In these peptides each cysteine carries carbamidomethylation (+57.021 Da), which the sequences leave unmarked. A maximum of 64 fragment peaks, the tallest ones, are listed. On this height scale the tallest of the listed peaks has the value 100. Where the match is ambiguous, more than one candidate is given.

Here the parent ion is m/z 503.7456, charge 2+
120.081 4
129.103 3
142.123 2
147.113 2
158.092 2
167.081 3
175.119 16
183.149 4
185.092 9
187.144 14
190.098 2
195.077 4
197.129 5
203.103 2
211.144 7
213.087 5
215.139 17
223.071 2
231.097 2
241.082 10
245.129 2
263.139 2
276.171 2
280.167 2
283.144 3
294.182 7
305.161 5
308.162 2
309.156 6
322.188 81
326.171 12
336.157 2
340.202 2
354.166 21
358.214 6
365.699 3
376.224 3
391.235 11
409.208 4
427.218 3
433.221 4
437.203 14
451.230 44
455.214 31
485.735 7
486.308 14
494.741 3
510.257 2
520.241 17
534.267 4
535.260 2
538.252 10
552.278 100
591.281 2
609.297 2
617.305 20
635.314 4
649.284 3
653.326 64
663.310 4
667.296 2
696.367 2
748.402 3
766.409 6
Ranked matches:
  (pyro)-QELTTEFR: 99%
Modifications: cyclisation to pyroglutamate on the N-terminus
Formula: C44H67N11O16
Calculated mass: 1005.4767 Da
Precursor mass error: -0.1 ppm
Intensity explained: 76%
Backbone bonds with an ion: 6 of 7
From protein: Interferon epsilon (IFNE, Q86WN2)
Precursor neutral mass: 1005.477 Da
Residues the ladder does not order: Q1-E2
Peak identities: 120.081 is F immonium, 158.092 is y1-NH3, 175.119 is y1, 185.092 is internal-TT-H2O, 187.144 is internal-LT-CO, 197.129 is internal-LT-H2O, 203.103 is internal-TT, 213.087 is a2, 215.139 is internal-LT, 223.071 is b2-H2O, 231.097 is internal-TE, 241.082 is b2, 305.161 is y2-NH3, 322.188 is y2, 326.171 is a3, 336.157 is b3-H2O, 354.166 is b3, 427.218 is a4, 433.221 is y3-H2O, 437.203 is b4-H2O, 451.230 is y3, 455.214 is b4, 494.741 is parent-H2O(2+), 534.267 is y4-H2O, 538.252 is b5-H2O, 552.278 is y4, 635.314 is y5-H2O, 653.326 is y5, 667.296 is b6-H2O, 748.402 is y6-H2O, 766.409 is y6

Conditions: This one is from Homo sapiens. The protease used was trypsin. MS/MS fragmentation: HCD.